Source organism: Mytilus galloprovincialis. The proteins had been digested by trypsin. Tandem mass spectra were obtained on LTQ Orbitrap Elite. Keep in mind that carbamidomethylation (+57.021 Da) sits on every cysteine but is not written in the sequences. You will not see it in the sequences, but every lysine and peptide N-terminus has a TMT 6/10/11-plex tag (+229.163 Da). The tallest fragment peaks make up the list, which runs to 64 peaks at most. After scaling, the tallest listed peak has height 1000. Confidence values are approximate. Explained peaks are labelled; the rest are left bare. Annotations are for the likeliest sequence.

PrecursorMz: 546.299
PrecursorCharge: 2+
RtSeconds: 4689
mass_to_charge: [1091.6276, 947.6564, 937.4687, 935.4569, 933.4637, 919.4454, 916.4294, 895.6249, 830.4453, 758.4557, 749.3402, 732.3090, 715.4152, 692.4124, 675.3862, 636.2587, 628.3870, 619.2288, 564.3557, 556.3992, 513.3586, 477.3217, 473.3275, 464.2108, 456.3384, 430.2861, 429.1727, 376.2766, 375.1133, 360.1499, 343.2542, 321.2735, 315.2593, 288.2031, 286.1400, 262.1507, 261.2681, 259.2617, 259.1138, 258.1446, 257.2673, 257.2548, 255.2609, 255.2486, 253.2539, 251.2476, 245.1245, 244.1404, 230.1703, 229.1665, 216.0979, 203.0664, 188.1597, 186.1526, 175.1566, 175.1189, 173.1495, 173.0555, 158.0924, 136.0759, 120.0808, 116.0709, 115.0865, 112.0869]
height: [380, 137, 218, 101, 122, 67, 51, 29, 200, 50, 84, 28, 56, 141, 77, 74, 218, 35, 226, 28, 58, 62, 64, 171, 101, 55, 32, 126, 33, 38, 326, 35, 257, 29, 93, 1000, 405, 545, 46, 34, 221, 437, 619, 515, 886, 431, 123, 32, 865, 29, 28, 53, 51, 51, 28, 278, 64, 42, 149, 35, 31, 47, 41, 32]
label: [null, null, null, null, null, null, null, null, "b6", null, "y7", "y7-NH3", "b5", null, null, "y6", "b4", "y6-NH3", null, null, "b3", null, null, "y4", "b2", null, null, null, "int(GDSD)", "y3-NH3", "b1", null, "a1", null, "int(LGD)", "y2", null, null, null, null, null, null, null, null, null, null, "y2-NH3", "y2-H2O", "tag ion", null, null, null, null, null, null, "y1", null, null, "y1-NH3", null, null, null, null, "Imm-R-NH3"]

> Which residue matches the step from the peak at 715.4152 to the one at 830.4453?
The spacing comes out at 115.0301. That corresponds to aspartate (D), residue mass 115.0269.

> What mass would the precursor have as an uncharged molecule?
1090.583 Da, where the mass equals 2 times (m/z − 1.00728).

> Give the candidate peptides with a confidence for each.
1. LLGDSDSR (0.99)